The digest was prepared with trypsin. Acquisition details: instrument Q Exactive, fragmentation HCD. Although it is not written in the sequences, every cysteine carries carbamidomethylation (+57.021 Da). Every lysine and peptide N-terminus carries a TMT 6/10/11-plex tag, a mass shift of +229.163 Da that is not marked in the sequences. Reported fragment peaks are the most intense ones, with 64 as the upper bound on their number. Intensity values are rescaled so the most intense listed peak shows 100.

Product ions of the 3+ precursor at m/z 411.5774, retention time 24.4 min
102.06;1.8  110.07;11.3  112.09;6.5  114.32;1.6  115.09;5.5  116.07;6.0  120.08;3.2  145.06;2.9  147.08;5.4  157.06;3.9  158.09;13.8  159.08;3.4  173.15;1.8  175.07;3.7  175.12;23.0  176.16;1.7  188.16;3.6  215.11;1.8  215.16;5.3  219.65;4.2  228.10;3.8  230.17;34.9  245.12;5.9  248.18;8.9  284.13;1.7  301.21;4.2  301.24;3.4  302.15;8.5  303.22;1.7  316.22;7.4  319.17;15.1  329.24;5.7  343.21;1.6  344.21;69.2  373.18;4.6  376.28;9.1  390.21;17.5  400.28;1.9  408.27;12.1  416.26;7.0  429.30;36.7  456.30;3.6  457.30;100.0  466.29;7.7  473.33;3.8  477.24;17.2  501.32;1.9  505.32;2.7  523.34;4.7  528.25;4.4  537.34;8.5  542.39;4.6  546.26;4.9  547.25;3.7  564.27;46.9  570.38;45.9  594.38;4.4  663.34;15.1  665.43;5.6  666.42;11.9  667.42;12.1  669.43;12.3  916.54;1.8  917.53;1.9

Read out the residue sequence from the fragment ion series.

Precursor m/z 411.5774 at 3+ works out to 1231.710 Da neutral mass.

Reading the y ions from the C-terminus, with water plus a proton (19.018) as the start:
y1 175.12: +156.10 = R
y3 319.17: +144.05 = a gap that may be G + S (this step gives no order)
y4 390.21: +71.04 = A
y5 477.24: +87.03 = S
y6 564.27: +87.03 = S
y7 663.34: +99.07 = V
From the last y ion up to MH+: 569.38 = a gap (residues unknown)

b series, read from the N-terminus, beginning at a proton (1.007):
b1 344.21: +343.20 = N with the terminal +229.16
b2 457.30: +113.09 = L/I
b3 570.38: +113.08 = L/I

Putting the steps together: NLLVSSA<gap 144.05>R. This is not a full sequence. I and L are not distinguished.

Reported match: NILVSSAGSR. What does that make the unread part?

144.05 Da is GS, whose residues add up to 144.053.
The peptide's calculated mass is 1231.709 Da.

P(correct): 0.99
Marked peaks:
- 112.09: imm(R-NH3)
- 145.06: int GS
- 147.08: int SS-CO
- 157.06: int SS-H2O
- 158.09: y1-NH3
- 159.08: int SA
- 175.07: int SS
- 175.12: y1
- 230.17: intact tag
- 245.12: y2-NH3
- 302.15: y3-NH3
- 316.22: a1
- 319.17: y3
- 344.21: b1
- 373.18: y4-NH3
- 390.21: y4
- 429.30: a2
- 457.30: b2
- 477.24: y5
- 542.39: a3
- 546.26: y6-H2O
- 547.25: y6-NH3
- 564.27: y6
- 570.38: b3
- 663.34: y7